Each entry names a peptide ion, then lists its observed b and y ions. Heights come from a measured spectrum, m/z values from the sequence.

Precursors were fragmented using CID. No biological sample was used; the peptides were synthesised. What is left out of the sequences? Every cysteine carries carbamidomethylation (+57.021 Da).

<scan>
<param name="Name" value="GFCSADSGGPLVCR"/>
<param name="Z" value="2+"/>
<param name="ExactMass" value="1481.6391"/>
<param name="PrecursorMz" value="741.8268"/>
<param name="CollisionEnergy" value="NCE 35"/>
<mz>335.150 365.128 434.218 452.160 480.732 523.197 547.302 638.224 639.782 644.355 701.376 713.316 725.256 758.398 782.277 839.299 845.430 936.352 960.457 1031.494 1049.436 1118.526 1148.504 1278.557 1308.535</mz>
<h>98 14 44 4 1 11 7 19 57 49 53 3 28 65 15 22 54 2 68 34 29 34 100 3 12</h>
<assignment>"y2" "b3" "y3" "b4" "y9^2" "b5" "y4" "b6" "y12^2" "y5" "y6" "y13^2" "b7" "y7" "b8" "b9" "y8" "b10" "y9" "y10" "b11" "y11" "b12" "y12" "b13"</assignment>
</scan>

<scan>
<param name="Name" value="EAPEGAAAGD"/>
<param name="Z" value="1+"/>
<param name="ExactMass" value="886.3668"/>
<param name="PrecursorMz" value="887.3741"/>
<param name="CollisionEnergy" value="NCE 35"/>
<mz>461.199 555.241 590.242 626.278 687.294 697.315 754.337 758.332</mz>
<h>8 4 4 19 100 51 19 2</h>
<assignment>"y6" "b6" "y7" "b7" "y8" "b8" "b9" "y9"</assignment>
</scan>

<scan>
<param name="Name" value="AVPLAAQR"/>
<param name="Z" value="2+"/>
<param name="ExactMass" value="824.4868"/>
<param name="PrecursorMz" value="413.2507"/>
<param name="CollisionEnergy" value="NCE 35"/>
<mz>171.113 328.198 445.252 655.389</mz>
<h>3 100 1 11</h>
<assignment>"b2" "y6^2" "y4" "y6"</assignment>
</scan>